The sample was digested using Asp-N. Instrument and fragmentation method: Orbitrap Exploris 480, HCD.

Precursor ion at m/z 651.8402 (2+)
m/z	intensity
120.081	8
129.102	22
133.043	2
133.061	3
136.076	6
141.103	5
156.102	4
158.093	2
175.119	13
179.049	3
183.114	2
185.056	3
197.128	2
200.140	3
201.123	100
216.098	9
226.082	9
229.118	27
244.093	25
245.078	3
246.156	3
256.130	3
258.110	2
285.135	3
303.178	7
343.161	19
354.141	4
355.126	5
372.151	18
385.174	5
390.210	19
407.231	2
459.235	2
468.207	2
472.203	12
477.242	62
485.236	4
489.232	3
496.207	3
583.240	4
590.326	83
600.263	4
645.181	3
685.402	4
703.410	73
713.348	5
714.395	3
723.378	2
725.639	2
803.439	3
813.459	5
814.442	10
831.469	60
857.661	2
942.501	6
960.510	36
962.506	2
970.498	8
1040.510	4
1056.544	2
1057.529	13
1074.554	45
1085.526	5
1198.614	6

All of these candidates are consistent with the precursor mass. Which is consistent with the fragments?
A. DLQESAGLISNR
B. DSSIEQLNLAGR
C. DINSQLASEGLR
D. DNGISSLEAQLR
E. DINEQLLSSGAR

Candidate E, DINEQLLSSGAR. Ion types: b and y; matched: 3 for A, 2 for B, 5 for C, 1 for D and 15 for E.

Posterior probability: 90%
Fragment ions: [(158.093, "y1-NH3"), (175.119, "y1"), (201.123, "a2"), (216.098, "internal-SGA"), (226.082, "internal-NE-H2O"), (229.118, "b2"), (244.093, "internal-NE"), (246.156, "y2"), (258.110, "internal-EQ"), (303.178, "y3"), (343.161, "b3"), (354.141, "internal-NEQ-H2O"), (372.151, "internal-NEQ"), (390.210, "y4"), (407.231, "y8-H2O 2+"), (459.235, "y5-H2O"), (472.203, "b4"), (477.242, "y5"), (485.236, "internal-INEQ"), (583.240, "b5-NH3"), (590.326, "y6"), (600.263, "b5"), (685.402, "y7-H2O"), (703.410, "y7"), (713.348, "b6"), (813.459, "y8-H2O"), (814.442, "y8-NH3"), (831.469, "y8"), (942.501, "y9-H2O"), (960.510, "y9"), (1056.544, "y10-H2O"), (1074.554, "y10")]